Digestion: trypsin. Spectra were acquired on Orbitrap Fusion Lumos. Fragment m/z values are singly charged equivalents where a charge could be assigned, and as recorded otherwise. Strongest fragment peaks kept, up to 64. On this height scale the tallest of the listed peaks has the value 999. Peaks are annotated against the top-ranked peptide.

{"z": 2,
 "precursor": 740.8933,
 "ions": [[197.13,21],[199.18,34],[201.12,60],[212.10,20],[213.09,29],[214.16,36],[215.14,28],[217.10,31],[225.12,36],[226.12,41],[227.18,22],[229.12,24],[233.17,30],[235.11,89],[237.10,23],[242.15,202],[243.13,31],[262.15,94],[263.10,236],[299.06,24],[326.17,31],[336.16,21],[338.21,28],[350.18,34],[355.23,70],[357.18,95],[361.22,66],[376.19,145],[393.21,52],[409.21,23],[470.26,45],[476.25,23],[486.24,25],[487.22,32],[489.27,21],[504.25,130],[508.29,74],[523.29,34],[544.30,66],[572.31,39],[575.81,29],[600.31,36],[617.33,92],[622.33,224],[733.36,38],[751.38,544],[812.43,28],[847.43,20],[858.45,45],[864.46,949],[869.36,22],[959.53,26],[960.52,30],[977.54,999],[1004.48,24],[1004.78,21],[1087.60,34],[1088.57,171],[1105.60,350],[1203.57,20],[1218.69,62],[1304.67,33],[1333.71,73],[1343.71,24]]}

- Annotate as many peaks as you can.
  262.15: y2; 361.22: y3; 508.29: y4; 622.33: y5; 751.38: y6; 864.46: y7; 977.54: y8; 489.27: y8²⁺; 1105.60: y9; 1218.69: y10; 1333.71: y11; 263.10: b2; 376.19: b3; 504.25: b4; 617.33: b5; 733.36: y6-H2O; 847.43: y7-NH3; 959.53: y8-H2O; 960.52: y8-NH3; 1087.60: y9-H2O; 1088.57: y9-NH3; 544.30: y9-H2O²⁺; 486.24: b4-H2O; 487.22: b4-NH3; 600.31: b5-NH3; 235.11: a2; 476.25: a4; 199.18: int(LL-CO); 201.12: int(DL-CO); 214.16: int(LQ-CO); 215.14: int(LE-CO); 225.12: int(LE-H2O); 227.18: int(LL); 229.12: int(DL); 242.15: int(LQ); 243.13: int(LE); 355.23: int(LQL); 357.18: int(DLQ); 470.26: int(DLQL)

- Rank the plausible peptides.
  FDLQLLENFVSR (high)

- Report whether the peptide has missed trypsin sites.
  None present.